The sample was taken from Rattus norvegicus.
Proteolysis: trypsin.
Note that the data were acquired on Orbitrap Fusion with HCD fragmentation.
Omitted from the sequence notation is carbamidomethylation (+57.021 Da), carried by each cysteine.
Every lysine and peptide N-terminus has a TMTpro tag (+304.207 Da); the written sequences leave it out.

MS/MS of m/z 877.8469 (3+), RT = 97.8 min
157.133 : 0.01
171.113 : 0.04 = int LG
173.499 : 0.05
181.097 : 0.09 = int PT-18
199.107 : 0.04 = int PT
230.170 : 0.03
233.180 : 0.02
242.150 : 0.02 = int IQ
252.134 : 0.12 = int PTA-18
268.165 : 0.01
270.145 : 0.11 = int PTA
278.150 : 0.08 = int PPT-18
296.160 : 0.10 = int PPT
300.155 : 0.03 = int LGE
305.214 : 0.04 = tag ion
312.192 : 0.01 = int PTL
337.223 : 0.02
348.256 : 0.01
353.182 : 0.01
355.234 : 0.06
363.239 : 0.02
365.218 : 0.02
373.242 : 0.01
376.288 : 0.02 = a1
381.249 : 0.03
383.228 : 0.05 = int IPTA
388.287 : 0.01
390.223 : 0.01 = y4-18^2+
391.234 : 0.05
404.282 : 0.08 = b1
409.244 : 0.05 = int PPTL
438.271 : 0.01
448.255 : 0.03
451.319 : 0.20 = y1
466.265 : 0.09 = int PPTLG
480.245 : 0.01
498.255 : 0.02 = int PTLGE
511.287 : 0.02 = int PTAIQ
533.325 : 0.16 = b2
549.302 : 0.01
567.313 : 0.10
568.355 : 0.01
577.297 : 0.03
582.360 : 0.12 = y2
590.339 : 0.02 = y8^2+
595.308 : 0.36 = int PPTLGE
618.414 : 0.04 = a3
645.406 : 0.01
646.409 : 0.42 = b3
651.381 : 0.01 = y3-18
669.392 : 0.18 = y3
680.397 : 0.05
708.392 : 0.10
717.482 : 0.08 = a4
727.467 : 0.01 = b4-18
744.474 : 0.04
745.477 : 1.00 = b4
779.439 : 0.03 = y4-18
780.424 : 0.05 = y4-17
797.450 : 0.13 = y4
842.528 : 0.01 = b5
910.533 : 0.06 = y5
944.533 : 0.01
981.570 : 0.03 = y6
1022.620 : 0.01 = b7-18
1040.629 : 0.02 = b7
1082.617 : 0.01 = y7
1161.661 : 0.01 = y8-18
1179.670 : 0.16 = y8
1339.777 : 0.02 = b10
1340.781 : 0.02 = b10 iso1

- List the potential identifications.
  VELVPPTLGEIPTAIQSMK
Est. probability: 99%